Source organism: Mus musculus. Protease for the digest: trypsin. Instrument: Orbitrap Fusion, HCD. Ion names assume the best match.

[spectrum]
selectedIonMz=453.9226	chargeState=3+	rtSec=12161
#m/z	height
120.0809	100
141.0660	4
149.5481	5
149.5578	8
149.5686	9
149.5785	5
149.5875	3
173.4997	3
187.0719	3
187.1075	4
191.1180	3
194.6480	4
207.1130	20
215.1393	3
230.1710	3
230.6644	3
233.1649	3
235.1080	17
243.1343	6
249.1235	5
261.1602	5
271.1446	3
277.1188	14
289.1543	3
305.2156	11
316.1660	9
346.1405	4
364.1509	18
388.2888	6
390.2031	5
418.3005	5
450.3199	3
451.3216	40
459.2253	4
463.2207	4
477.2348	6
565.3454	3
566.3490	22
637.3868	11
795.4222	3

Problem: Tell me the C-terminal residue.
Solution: K = lysine.

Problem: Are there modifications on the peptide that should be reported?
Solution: Yes, as follows: a TMTpro tag on K9.

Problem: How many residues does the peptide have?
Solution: Peptide length = 9 residues.

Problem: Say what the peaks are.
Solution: 451.3216 is y1, 566.3490 is y2, 637.3868 is y3, 187.1075 is b2, 463.2207 is b4, 316.1660 is b3-18, 187.0719 is int. AD, 207.1130 is int. SF-28, 215.1393 is int. EL-28, 233.1649 is int. LF-28, 235.1080 is int. SF, 243.1343 is int. EL, 249.1235 is int. FE-28, 261.1602 is int. LF, 277.1188 is int. FE, 346.1405 is int. SFE-18, 364.1509 is int. SFE, 390.2031 is int. FEL, 477.2348 is int. SFEL, 120.0809 is imm F, 305.2156 is tag ion

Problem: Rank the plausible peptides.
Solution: VSFELFADK[+304.2071]
Certainty: 99%

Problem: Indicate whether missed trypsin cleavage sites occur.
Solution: Missed cleavages: none.